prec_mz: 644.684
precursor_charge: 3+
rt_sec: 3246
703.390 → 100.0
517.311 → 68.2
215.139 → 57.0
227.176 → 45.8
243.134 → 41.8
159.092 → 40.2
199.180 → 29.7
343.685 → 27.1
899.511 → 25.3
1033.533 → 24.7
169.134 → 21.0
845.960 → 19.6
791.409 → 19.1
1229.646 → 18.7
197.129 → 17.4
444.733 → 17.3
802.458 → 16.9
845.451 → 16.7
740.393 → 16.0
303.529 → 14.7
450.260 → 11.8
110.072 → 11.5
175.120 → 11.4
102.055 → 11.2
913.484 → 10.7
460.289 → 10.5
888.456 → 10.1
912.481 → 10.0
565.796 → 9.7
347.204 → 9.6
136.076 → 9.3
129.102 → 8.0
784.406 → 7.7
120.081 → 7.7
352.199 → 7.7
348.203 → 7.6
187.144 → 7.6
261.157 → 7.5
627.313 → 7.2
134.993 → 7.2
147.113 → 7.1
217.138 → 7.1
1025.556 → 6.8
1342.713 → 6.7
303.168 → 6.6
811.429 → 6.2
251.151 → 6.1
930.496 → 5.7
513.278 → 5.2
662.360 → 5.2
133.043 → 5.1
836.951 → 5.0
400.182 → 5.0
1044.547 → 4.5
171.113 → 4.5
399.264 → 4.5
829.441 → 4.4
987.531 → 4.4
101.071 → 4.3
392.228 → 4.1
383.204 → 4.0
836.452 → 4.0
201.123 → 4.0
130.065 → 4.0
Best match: LEPLHLSNEPVWGITAR [secure]
Modified residues: none | Elemental formula: C88H138N24O25 | Share of listed intensity explained: 65% | Precursor neutral mass: 1931.030 Da | Stretches of unproven order: L1-E2, P3-L4, L6-E9, T15-A16
Assignments: y1 = 175.120; y3 = 347.204; y4 = 460.289; y5 = 517.311; y6 = 703.390; y6++ = 352.199; y7 = 802.458; y8 = 899.511; y8++ = 450.260; y12 = 1342.713; y13++ = 740.393; y15++ = 845.451; b2 = 243.134; b9 = 1033.533; b10++ = 565.796; b11 = 1229.646; y6-NH3++ = 343.685; y15-H2O++ = 836.452; y15-NH3++ = 836.951; a2 = 215.139; PV-CO internal = 169.134; GI internal = 171.113; PV internal = 197.129; LS internal = 201.123; LH internal = 251.151; PLH internal = 348.203; PLHLSN internal = 662.360; imm E = 102.055; imm H = 110.072; imm W = 159.092

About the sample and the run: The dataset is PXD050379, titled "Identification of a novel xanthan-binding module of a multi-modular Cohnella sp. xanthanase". Biological source: Cohnella sp. Sample details: strain: 56 VKM B-36720; genome: JAZDQE000000000; material: culture supernatant (secretome); extract: in-gel tryptic digest. Proteolysis was carried out with trypsin. MS instrument: Q Exactive HF | fragmentation: HCD.